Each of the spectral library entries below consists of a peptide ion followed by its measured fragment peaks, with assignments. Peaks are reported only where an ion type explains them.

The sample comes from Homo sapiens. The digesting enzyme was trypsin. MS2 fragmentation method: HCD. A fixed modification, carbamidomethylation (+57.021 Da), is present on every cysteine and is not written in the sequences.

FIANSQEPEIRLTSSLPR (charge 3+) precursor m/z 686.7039
101.072;11 (Imm-Q)
120.081;479 (Imm-F)
175.118;28 (y1+)
185.129;10 (internal IA)
186.087;41 (internal AN)
216.097;12 (internal SQ)
233.164;730 (a2+)
255.145;52 (y2-NH3+)
261.159;250 (b2+)
272.172;29 (y2+)
273.119;27 (internal ANS)
332.197;31 (b3+)
465.278;10 (y8++)
521.822;131 (y9++)
634.869;383 (y11++)
660.364;13 (y6+)
690.380;34 (y12-H2O++)
699.387;91 (y12++)
754.410;13 (y13-H2O++)
754.909;39 (y13-NH3++)
763.420;123 (y13++)
773.448;23 (y7+)
797.929;10 (y14-H2O++)
798.420;14 (y14-NH3++)
806.936;259 (y14++)
855.444;80 (y15-NH3++)
863.956;287 (y15++)
890.472;69 (y16-H2O++)
890.964;205 (y16-NH3++)
899.475;999 (y16++)
956.013;52 (y17++)
P(correct): 0.99

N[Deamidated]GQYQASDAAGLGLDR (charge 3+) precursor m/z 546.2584
129.066;17 (internal AG)
136.076;35 (Imm-Y)
143.118;108 (internal GL-CO)
171.113;45 (internal GL)
173.056;25 (b2+)
175.119;206 (y1+)
186.088;17 (internal GQ)
187.071;20 (internal DA)
203.067;39 (internal SD)
256.093;38 (internal ASD-H2O)
273.119;83 (a3+)
274.102;50 (internal ASD)
283.104;32 (b3-H2O+)
287.172;36 (y5++)
290.146;45 (y2+)
292.129;41 (internal QY)
301.115;118 (b3+)
345.141;28 (internal ASDA)
363.167;17 (internal YQA)
402.164;40 (internal QASD)
403.230;93 (y3+)
436.181;29 (a4+)
443.226;34 (y4-NH3+)
460.252;999 (y4+)
464.178;71 (b4+)
573.336;178 (y5+)
575.209;54 (b5-NH3+)
592.236;93 (b5+)
613.332;26 (y6-NH3+)
630.358;820 (y6+)
645.258;33 (b6-H2O+)
646.250;40 (b6-NH3+)
663.275;109 (b6+)
701.394;268 (y7+)
732.293;26 (b7-H2O+)
750.307;23 (b7+)
772.432;82 (y8+)
847.324;40 (b8-H2O+)
848.304;19 (b8-NH3+)
865.333;177 (b8+)
887.460;57 (y9+)
918.359;68 (b9-H2O+)
936.371;104 (b9+)
1045.524;18 (y11+)
1046.410;32 (b11-H2O+)
1064.431;67 (b11+)
P(correct): 0.99

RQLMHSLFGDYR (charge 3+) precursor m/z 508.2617
120.081;155 (Imm-F)
136.076;152 (Imm-Y)
173.129;123 (internal SL-CO)
175.120;105 (y1+)
201.124;58 (internal SL)
333.680;342 (b5++)
338.184;999 (y2+)
368.192;294 (b6-H2O++)
377.197;446 (b6++)
398.254;103 (b3+)
424.734;110 (b7-H2O++)
433.739;72 (b7++)
501.301;90 (a4+)
502.258;57 (precursor-H2O+++)
502.588;86 (precursor-NH3+++)
510.234;114 (y4+)
529.295;488 (b4+)
584.295;96 (b10-H2O++)
593.303;71 (b10++)
657.303;327 (y5+)
666.351;92 (b5+)
753.385;53 (b6+)
770.388;135 (y6+)
857.422;209 (y7+)
P(correct): 0.99

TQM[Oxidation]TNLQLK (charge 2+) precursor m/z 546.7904
84.045;323 (Imm-Q-NH3)
84.081;378 (Imm-K-NH3)
86.097;434 (Imm-L/I)
87.056;53 (Imm-N)
101.072;125 (Imm-Q)
129.103;417 (y1-H2O+)
130.087;271 (y1-NH3+)
147.113;561 (y1+)
202.119;48 (a2+)
212.104;160 (b2-H2O+)
213.087;63 (b2-NH3+)
230.114;999 (b2+)
260.197;222 (y2+)
370.245;53 (y3-H2O+)
371.230;39 (y3-NH3+)
388.256;72 (y3+)
487.258;89 (y8-H2O++)
501.339;89 (y4+)
615.386;63 (y5+)
799.465;198 (y7-CH4SO+)
863.466;281 (y7+)
P(correct): 0.99

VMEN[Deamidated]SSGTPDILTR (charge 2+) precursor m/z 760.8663
175.119;117 (y1+)
203.121;752 (a2+)
213.087;29 (internal PD)
227.067;45 (internal EN[Deamidated]-H2O)
231.116;448 (b2+)
233.096;37 (internal ME-CO)
245.076;55 (internal EN[Deamidated])
261.090;144 (internal ME)
276.166;129 (y2+)
314.097;64 (internal EN[Deamidated]S-H2O)
332.110;46 (internal EN[Deamidated]S)
360.158;110 (b3+)
376.115;142 (internal MEN[Deamidated])
389.250;171 (y3+)
463.152;39 (internal MEN[Deamidated]S)
475.182;82 (b4+)
502.335;271 (y4+)
562.221;36 (b5+)
636.812;38 (y12-H2O++)
702.332;44 (y13-H2O++)
711.337;33 (y13++)
714.413;999 (y6+)
751.853;19 (precursor-H2O++)
807.315;22 (b8+)
815.460;171 (y7+)
854.470;75 (y8-H2O+)
872.482;670 (y8+)
941.509;59 (y9-H2O+)
959.513;545 (y9+)
1028.540;48 (y10-H2O+)
1046.545;476 (y10+)
1143.572;63 (y11-H2O+)
1161.573;419 (y11+)
1272.604;103 (y12-H2O+)
1290.615;440 (y12+)
P(correct): 0.99